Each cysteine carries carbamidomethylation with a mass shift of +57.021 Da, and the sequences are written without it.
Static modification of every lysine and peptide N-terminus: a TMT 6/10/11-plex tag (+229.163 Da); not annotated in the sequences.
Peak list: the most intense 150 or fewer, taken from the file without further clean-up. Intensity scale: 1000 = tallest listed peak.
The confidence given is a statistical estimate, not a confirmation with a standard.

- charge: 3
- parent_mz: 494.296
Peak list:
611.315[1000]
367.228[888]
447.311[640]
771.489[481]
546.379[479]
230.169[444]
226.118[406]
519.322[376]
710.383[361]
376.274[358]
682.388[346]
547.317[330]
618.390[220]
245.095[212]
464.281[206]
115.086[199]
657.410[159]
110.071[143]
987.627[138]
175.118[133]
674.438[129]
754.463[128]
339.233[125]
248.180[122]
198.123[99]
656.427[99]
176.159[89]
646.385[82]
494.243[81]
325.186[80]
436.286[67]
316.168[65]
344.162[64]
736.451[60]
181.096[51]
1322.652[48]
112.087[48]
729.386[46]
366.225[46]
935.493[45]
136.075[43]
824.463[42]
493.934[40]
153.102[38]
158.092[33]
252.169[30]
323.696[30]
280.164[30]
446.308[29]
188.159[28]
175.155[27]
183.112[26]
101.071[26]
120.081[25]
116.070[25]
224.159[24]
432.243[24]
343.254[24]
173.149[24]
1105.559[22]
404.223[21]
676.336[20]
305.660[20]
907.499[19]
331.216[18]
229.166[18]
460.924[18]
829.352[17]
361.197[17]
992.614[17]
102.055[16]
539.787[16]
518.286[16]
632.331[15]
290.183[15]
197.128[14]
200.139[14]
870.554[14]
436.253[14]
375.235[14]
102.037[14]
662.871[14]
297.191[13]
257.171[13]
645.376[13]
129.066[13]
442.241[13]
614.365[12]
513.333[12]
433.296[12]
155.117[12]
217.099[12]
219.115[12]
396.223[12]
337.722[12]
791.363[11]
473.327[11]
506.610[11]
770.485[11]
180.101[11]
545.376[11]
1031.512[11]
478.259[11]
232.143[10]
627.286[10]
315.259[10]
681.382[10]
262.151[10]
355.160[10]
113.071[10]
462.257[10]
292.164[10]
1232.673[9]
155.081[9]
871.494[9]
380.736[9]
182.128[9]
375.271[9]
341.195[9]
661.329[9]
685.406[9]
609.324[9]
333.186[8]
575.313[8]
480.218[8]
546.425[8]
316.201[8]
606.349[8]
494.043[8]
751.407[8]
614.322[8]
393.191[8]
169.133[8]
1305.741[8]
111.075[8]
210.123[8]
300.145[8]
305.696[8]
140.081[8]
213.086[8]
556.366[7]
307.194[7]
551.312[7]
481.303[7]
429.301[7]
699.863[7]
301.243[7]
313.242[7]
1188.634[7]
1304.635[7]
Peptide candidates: {"HPM(ox)VPQVAK": "99%"}
Elemental formula: C61[13C]8H115N15[15N]2O16S
Monoisotopic mass: 1479.8638 Da
Cleavages seen: 8 of 8
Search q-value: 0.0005
Precursor neutral mass: 1479.866 Da
Order not shown by the fragments: none
Labelled peaks:
376.274: y1
447.311: y2
224.159: y2++
546.379: y3
674.438: y4
337.722: y4++
771.489: y5
870.554: y6
367.228: b1
464.281: b2
611.315: b3
710.383: b4
404.223: b5++
935.493: b6
429.301: y2-H2O
656.427: y4-H2O
657.410: y4-NH3
754.463: y5-NH3
547.317: b3-CH4SO
646.385: b4-CH4SO
871.494: b6-CH4SO
339.233: a1
436.286: a2
682.388: a4
907.499: a6
169.133: internal-VP-CO
197.128: internal-VP
198.123: internal-PQ-CO
217.099: internal-PM(ox)-CO
226.118: internal-PQ
245.095: internal-PM(ox)
325.186: internal-VPQ
344.162: internal-PM(ox)V
396.223: internal-PQVA
101.071: Q immonium
110.071: H immonium
230.169: cleaved tag
111.075: H immonium isotope

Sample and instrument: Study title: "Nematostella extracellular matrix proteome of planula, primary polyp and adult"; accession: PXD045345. The analysed material came from Nematostella vectensis. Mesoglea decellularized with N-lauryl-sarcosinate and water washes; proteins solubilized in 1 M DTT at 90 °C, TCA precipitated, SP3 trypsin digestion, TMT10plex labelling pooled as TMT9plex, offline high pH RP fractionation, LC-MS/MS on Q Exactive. The sample: material: decellularized mesoglea (extracellular matrix). The proteins were cleaved with trypsin. Instrument of acquisition: Q Exactive.